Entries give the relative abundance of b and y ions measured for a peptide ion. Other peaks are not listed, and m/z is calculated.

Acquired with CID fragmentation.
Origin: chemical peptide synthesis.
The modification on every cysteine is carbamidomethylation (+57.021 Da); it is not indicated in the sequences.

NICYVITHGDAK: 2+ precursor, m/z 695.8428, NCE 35
1) 218.1499=13 (y2)
2) 228.1343=5 (b2)
3) 333.1768=2 (y3)
4) 371.1981=4 (y7++)
5) 388.1649=27 (b3)
6) 390.1983=10 (y4)
7) 501.2473=1 (b8++)
8) 502.2640=3 (y9++)
9) 527.2573=18 (y5)
10) 551.2283=12 (b4)
11) 582.2793=100 (y10++)
12) 622.7900=10 (b11++)
13) 628.3049=37 (y6)
14) 638.8214=12 (y11++)
15) 650.2966=25 (b5)
16) 741.3890=54 (y7)
17) 763.3807=5 (b6)
18) 840.4574=92 (y8)
19) 864.4284=3 (b7)
20) 1001.4873=11 (b8)
21) 1003.5208=51 (y9)
22) 1058.5088=3 (b9)
23) 1163.5514=56 (y10)
24) 1173.5358=49 (b10)
25) 1244.5729=10 (b11)

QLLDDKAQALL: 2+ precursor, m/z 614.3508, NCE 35
1) 242.1499=8 (b2)
2) 245.1860=9 (y2)
3) 316.2231=5 (y3)
4) 355.2340=4 (b3)
5) 357.1951=4 (b6++)
6) 437.2375=3 (y8++)
7) 444.2816=7 (y4)
8) 456.7429=7 (b8++)
9) 470.2609=8 (b4)
10) 492.2614=7 (b9++)
11) 493.7795=7 (y9++)
12) 515.3188=11 (y5)
13) 548.8035=100 (b10++)
14) 550.3215=8 (y10++)
15) 643.4138=1 (y6)
16) 713.3828=6 (b6)
17) 758.4407=1 (y7)
18) 784.4199=12 (b7)
19) 873.4677=10 (y8)
20) 912.4785=2 (b8)
21) 983.5156=7 (b9)
22) 986.5517=14 (y9)
23) 1099.6357=1 (y10)

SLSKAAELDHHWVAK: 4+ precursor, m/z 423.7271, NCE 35
1) 147.1128=1 (y1)
2) 159.1128=1 (y3++)
3) 201.1234=6 (b2)
4) 214.1237=1 (y5+++)
5) 218.1499=1 (y2)
6) 244.1474=1 (b5++)
7) 252.1525=1 (y4++)
8) 259.8100=1 (y6+++)
9) 279.6659=1 (b6++)
10) 288.1554=1 (b3)
11) 298.1523=1 (y7+++)
12) 317.2183=1 (y3)
13) 320.6819=2 (y5++)
14) 335.8470=2 (y8+++)
15) 344.1872=1 (b7++)
16) 351.5172=1 (b10+++)
17) 378.8612=1 (y9+++)
18) 389.2114=7 (y6++)
19) 397.2035=1 (b11+++)
20) 400.7292=1 (b8++)
21) 402.5403=1 (y10+++)
22) 416.2504=1 (b4)
23) 426.2193=1 (y11+++)
24) 446.7249=2 (y7++)
25) 458.2427=1 (b9++)
26) 459.2299=1 (b12+++)
27) 468.9176=1 (y12+++)
28) 487.2875=1 (b5)
29) 492.2528=14 (b13+++)
30) 497.9283=100 (y13+++)
31) 503.2669=4 (y8++)
32) 503.2976=4 (y4)
33) 515.9318=1 (b14+++)
34) 526.7722=1 (b10++)
35) 535.6230=7 (y14+++)
36) 558.3246=1 (b6)
37) 567.7881=2 (y9++)
38) 595.3016=1 (b11++)
39) 603.3067=1 (y10++)
40) 638.8253=6 (y11++)
41) 640.3566=1 (y5)
42) 687.3672=1 (b7)
43) 688.3413=1 (b12++)
44) 702.8727=1 (y12++)
45) 737.8755=1 (b13++)
46) 746.3888=1 (y13++)
47) 773.3940=1 (b14++)
48) 777.4155=1 (y6)
49) 800.4512=1 (b8)
50) 892.4424=1 (y7)
51) 915.4782=1 (b9)
52) 1005.5265=1 (y8)
53) 1052.5371=1 (b10)
54) 1134.5691=1 (y9)

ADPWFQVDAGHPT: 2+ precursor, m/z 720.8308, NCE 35
1) 217.1183=1 (y2)
2) 284.1241=2 (b3)
3) 299.1350=1 (y6++)
4) 354.1772=1 (y3)
5) 411.1987=2 (y4)
6) 470.2034=2 (b4)
7) 482.2358=4 (y5)
8) 486.2327=1 (y9++)
9) 579.2723=1 (y10++)
10) 597.2627=7 (y6)
11) 612.7753=1 (b11++)
12) 617.2719=7 (b5)
13) 627.7988=100 (y11++)
14) 661.3016=1 (b12++)
15) 685.3122=2 (y12++)
16) 696.3311=5 (y7)
17) 745.3304=3 (b6)
18) 824.3897=8 (y8)
19) 844.3988=7 (b7)
20) 959.4258=3 (b8)
21) 971.4581=10 (y9)
22) 1030.4629=3 (b9)
23) 1087.4844=1 (b10)
24) 1157.5375=1 (y10)
25) 1224.5432=2 (b11)
26) 1254.5902=1 (y11)
27) 1321.5961=1 (b12)

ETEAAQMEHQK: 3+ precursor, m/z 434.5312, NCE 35
1) 138.0893=1 (y2++)
2) 147.1128=1 (y1)
3) 206.6188=1 (y3++)
4) 231.0975=1 (b2)
5) 271.1401=2 (y4++)
6) 275.1714=2 (y2)
7) 336.6603=26 (y5++)
8) 360.1401=1 (b3)
9) 400.6896=77 (y6++)
10) 412.2303=5 (y3)
11) 436.2082=26 (y7++)
12) 471.7267=100 (y8++)
13) 502.2144=1 (b5)
14) 514.2111=1 (b9++)
15) 541.2729=4 (y4)
16) 578.2404=1 (b10++)
17) 586.7719=1 (y10++)
18) 630.2729=1 (b6)
19) 672.3134=13 (y5)
20) 890.3560=1 (b8)
21) 1071.4888=1 (y9)

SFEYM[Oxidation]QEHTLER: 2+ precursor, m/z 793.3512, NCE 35
1) 235.1077=4 (b2)
2) 304.1616=4 (y2)
3) 364.1503=4 (b3)
4) 417.2456=10 (y3)
5) 518.2933=22 (y4)
6) 527.2136=4 (b4)
7) 530.2480=4 (y8++)
8) 585.2321=1 (b9++)
9) 611.7797=42 (y9++)
10) 641.7740=1 (b10++)
11) 655.3522=34 (y5)
12) 674.2490=4 (b5)
13) 676.3010=21 (y10++)
14) 706.2953=3 (b11++)
15) 784.3948=100 (y6)
16) 802.3076=2 (b6)
17) 912.4534=22 (y7)
18) 931.3502=4 (b7)
19) 1059.4888=13 (y8)
20) 1068.4092=9 (b8)
21) 1169.4568=8 (b9)
22) 1222.5521=6 (y9)
23) 1282.5409=6 (b10)
24) 1351.5947=3 (y10)
25) 1411.5835=9 (b11)

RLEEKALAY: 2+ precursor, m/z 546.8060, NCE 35
1) 182.0812=26 (y1)
2) 253.1183=39 (y2)
3) 270.1924=13 (b2)
4) 283.1708=3 (y5++)
5) 328.6899=11 (b5++)
6) 364.2085=30 (b6++)
7) 366.2024=11 (y3)
8) 399.2350=45 (b3)
9) 412.2134=8 (y7++)
10) 420.7505=77 (b7++)
11) 437.2395=12 (y4)
12) 456.2691=100 (b8++)
13) 528.2776=72 (b4)
14) 565.3344=6 (y5)
15) 656.3726=63 (b5)
16) 694.3770=13 (y6)
17) 727.4097=89 (b6)
18) 823.4196=3 (y7)
19) 840.4938=71 (b7)
20) 911.5309=9 (b8)
21) 936.5037=4 (y8)

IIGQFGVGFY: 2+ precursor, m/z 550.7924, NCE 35
1) 182.0812=47 (y1)
2) 227.1754=8 (b2)
3) 284.1969=2 (b3)
4) 329.1496=12 (y2)
5) 386.1711=48 (y3)
6) 412.2554=40 (b4)
7) 485.2395=15 (y4)
8) 542.2609=100 (y5)
9) 559.3239=15 (b5)
10) 616.3453=4 (b6)
11) 689.3293=50 (y6)
12) 715.4138=62 (b7)
13) 772.4352=18 (b8)
14) 817.3879=4 (y7)
15) 874.4094=8 (y8)
16) 919.5036=86 (b9)
17) 987.4935=2 (y9)

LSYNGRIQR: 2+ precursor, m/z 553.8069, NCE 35
1) 175.1190=32 (y1)
2) 201.1234=10 (b2)
3) 286.6850=1 (y4++)
4) 303.1775=15 (y2)
5) 315.1957=6 (y5++)
6) 346.1797=10 (b6++)
7) 364.1867=10 (b3)
8) 372.2172=11 (y6++)
9) 402.7218=1 (b7++)
10) 416.2616=36 (y3)
11) 453.7488=25 (y7++)
12) 466.7511=3 (b8++)
13) 478.2296=5 (b4)
14) 497.2649=29 (y8++)
15) 572.3627=2 (y4)
16) 629.3842=7 (y5)
17) 691.3522=27 (b6)
18) 743.4271=6 (y6)
19) 804.4363=16 (b7)
20) 906.4904=3 (y7)
21) 932.4948=100 (b8)
22) 993.5225=1 (y8)

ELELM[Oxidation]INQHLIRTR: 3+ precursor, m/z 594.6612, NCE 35
1) 175.1190=1 (y1)
2) 216.6375=2 (y3++)
3) 243.1339=7 (b2)
4) 273.1795=2 (y4++)
5) 276.1666=1 (y2)
6) 329.7216=4 (y5++)
7) 372.1765=5 (b3)
8) 398.2510=11 (y6++)
9) 432.2677=1 (y3)
10) 462.2803=7 (y7++)
11) 485.2606=2 (b4)
12) 519.3018=64 (y8++)
13) 545.3518=1 (y4)
14) 575.8438=73 (y9++)
15) 619.3159=1 (b10++)
16) 632.2960=2 (b5)
17) 649.3615=100 (y10++)
18) 658.4359=1 (y5)
19) 675.8579=1 (b11++)
20) 705.9036=65 (y11++)
21) 745.3801=2 (b6)
22) 770.4249=78 (y12++)
23) 795.4948=1 (y6)
24) 804.4323=3 (b13++)
25) 826.9669=3 (y13++)
26) 859.4230=1 (b7)
27) 923.5533=1 (y7)
28) 987.4816=1 (b8)
29) 1124.5405=1 (b9)

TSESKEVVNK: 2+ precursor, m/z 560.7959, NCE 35
1) 189.0870=21 (b2)
2) 261.1557=48 (y2)
3) 318.1296=10 (b3)
4) 360.2242=43 (y3)
5) 402.2347=8 (y7++)
6) 405.1616=2 (b4)
7) 459.2926=84 (y4)
8) 466.7560=33 (y8++)
9) 487.7431=18 (b9++)
10) 510.2720=64 (y9++)
11) 533.2566=59 (b5)
12) 588.3351=28 (y5)
13) 662.2991=18 (b6)
14) 716.4301=10 (y6)
15) 761.3676=12 (b7)
16) 803.4622=100 (y7)
17) 860.4360=54 (b8)
18) 932.5048=34 (y8)
19) 974.4789=34 (b9)

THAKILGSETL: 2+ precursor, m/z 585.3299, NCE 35
1) 233.1496=20 (y2)
2) 239.1139=40 (b2)
3) 310.1510=13 (b3)
4) 332.7107=1 (b6++)
5) 361.2214=1 (b7++)
6) 362.1922=3 (y3)
7) 404.7374=2 (b8++)
8) 438.2459=9 (b4)
9) 449.2242=4 (y4)
10) 466.2766=1 (y9++)
11) 469.2587=26 (b9++)
12) 506.2457=40 (y5)
13) 519.7825=100 (b10++)
14) 534.8060=28 (y10++)
15) 551.3300=17 (b5)
16) 619.3297=15 (y6)
17) 664.4141=62 (b6)
18) 721.4355=12 (b7)
19) 732.4138=6 (y7)
20) 808.4676=14 (b8)
21) 860.5088=18 (y8)
22) 931.5459=80 (y9)
23) 937.5101=26 (b9)
24) 1038.5579=3 (b10)
25) 1068.6047=1 (y10)

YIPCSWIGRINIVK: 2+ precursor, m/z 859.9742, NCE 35
1) 246.1812=1 (y2)
2) 277.1547=1 (b2)
3) 359.2653=1 (y3)
4) 374.2074=1 (b3)
5) 400.2610=1 (y7++)
6) 473.3082=1 (y4)
7) 534.2381=1 (b4)
8) 567.2817=1 (b9++)
9) 586.3923=1 (y5)
10) 593.3588=1 (y10++)
11) 621.2701=1 (b5)
12) 623.8237=1 (b10++)
13) 673.3741=1 (y11++)
14) 680.8452=2 (b11++)
15) 721.9005=100 (y12++)
16) 737.3872=4 (b12++)
17) 742.4934=1 (y6)
18) 778.4425=1 (y13++)
19) 786.9214=2 (b13++)
20) 799.5148=6 (y7)
21) 807.3494=1 (b6)
22) 912.5989=3 (y8)
23) 920.4335=1 (b7)
24) 977.4550=1 (b8)
25) 1098.6782=2 (y9)
26) 1133.5560=1 (b9)
27) 1185.7102=2 (y10)
28) 1246.6401=2 (b10)
29) 1345.7408=1 (y11)
30) 1360.6831=1 (b11)
31) 1442.7937=6 (y12)
32) 1473.7671=4 (b12)
33) 1555.8777=1 (y13)
34) 1572.8356=3 (b13)

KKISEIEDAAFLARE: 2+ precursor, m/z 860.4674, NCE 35
1) 257.1972=1 (b2)
2) 370.2813=4 (b3)
3) 375.1987=2 (y3)
4) 389.2163=4 (y7++)
5) 457.3133=3 (b4)
6) 472.2584=7 (b8++)
7) 488.2827=6 (y4)
8) 511.2511=3 (y9++)
9) 543.2955=6 (b10++)
10) 586.3559=6 (b5)
11) 632.3144=8 (y11++)
12) 635.3511=10 (y5)
13) 673.3718=17 (b12++)
14) 699.4399=9 (b6)
15) 706.3882=9 (y6)
16) 708.8903=9 (b13++)
17) 732.3724=12 (y13++)
18) 777.4254=54 (y7)
19) 786.9409=100 (b14++)
20) 796.4199=63 (y14++)
21) 828.4825=24 (b7)
22) 892.4523=9 (y8)
23) 943.5095=16 (b8)
24) 1014.5466=6 (b9)
25) 1021.4949=14 (y9)
26) 1085.5837=7 (b10)
27) 1134.5790=13 (y10)
28) 1232.6521=10 (b11)
29) 1263.6216=4 (y11)
30) 1345.7362=7 (b12)
31) 1350.6536=22 (y12)
32) 1416.7733=3 (b13)
33) 1463.7377=16 (y13)
34) 1572.8744=3 (b14)
35) 1591.8326=6 (y14)